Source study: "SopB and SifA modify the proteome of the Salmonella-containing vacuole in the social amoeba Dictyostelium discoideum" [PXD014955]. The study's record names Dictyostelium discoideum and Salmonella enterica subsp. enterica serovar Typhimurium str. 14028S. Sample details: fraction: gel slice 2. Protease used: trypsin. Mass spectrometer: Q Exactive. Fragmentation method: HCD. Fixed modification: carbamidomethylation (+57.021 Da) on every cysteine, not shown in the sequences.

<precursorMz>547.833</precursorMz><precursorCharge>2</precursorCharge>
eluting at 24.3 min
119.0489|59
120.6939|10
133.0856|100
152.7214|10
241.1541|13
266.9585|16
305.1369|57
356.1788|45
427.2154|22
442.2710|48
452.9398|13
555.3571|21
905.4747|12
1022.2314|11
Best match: (fo)-IVDALLPIGR [strong]
Mods: formylation on the N-terminus | Chemical formula: C50H87N13O14 | Monoisotopic mass: 1093.6495 Da | Matched intensity: 34% | Cleavages seen: 5 of 9 | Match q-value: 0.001 | Protein: ATP synthase subunit alpha, mitochondrial (atp1, Q9XPJ9) | Location: 171-180 | Protein's organism: Dictyostelium discoideum
Fragment matches: 241.15 b2 | 356.18 b3 | 427.22 b4 | 442.27 y4 | 555.36 y5